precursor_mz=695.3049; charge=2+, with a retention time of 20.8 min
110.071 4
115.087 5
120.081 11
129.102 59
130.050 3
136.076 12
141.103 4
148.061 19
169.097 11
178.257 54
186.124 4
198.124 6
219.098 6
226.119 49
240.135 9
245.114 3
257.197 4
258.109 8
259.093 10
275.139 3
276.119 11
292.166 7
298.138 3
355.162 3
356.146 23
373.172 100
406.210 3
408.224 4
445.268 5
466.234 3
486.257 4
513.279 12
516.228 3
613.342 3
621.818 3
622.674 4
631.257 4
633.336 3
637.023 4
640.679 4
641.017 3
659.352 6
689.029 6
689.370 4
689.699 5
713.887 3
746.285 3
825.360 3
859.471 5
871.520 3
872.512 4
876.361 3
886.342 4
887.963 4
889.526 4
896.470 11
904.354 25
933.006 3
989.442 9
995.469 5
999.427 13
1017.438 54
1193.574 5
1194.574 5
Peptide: KEEEDDSALPQE
P(correct): 99%
Theoretical neutral mass: 1388.5943 Da
Backbone bonds with an ion: 7 of 11
Protein match: E3 ubiquitin-protein ligase ZFP91 (ZFP91, Q96JP5)
Precursor neutral mass: 1388.595 Da
Order taken from the database: K1-E4, S7-A8
Fragment annotation: {"y1-H2O": 130.050, "y1": 148.061, "internal PQ-CO": 198.124, "internal PQ": 226.119, "b2-H2O": 240.135, "y2-H2O": 258.109, "y2-NH3": 259.093, "y2": 276.119, "y3-H2O": 355.162, "y3-NH3": 356.146, "y3": 373.172, "y4": 486.257, "b4": 516.228, "b5": 631.257, "b6": 746.285, "a8": 876.361, "b8-H2O": 886.342, "b8": 904.354, "a9": 989.442, "b9-H2O": 999.427, "b9": 1017.438}

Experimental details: The sample is from Homo sapiens. Enzyme: Glu-C. Tandem mass spectra were obtained on Orbitrap Fusion Lumos by means of HCD fragmentation.